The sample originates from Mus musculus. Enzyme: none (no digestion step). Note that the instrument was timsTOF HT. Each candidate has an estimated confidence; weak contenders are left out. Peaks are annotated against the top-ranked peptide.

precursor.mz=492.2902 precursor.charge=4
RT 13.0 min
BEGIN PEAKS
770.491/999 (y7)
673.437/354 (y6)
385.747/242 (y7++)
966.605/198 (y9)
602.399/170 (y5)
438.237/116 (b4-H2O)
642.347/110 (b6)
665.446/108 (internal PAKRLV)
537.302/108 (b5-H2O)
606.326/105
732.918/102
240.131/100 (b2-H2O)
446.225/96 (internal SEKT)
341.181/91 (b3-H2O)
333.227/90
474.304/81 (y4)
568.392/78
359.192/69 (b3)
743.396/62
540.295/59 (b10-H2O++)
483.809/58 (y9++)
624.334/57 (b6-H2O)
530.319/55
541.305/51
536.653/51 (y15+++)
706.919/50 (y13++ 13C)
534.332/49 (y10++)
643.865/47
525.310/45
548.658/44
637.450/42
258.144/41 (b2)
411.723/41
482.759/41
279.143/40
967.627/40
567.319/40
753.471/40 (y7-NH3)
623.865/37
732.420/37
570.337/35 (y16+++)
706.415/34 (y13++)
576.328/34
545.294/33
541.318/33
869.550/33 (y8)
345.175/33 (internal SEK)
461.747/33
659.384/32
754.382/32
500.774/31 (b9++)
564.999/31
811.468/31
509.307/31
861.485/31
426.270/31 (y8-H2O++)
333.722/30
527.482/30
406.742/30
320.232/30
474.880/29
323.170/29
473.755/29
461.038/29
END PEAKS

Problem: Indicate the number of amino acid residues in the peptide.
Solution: Number of residues: 18.

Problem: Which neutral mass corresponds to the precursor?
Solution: 1965.132 Da, calculated as (m/z − 1.00728) × 4.

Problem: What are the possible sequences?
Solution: EKTPVSEKTPVPAKRLVS (prob. 0.99)

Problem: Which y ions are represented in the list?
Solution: y4, y5, y6, y7, y8, y9, y10, y13, y15 and y16.

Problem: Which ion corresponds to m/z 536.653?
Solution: m/z 536.653 represents y15+++, namely the last 15 residues (PVSEKTPVPAKRLVS), charge 3+.

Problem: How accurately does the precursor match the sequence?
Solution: That is an error of +3.0 ppm, since the calculated m/z is 492.2887.

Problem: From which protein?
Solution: Ladinin-1 (Lad1, P57016), residues 185 to 202.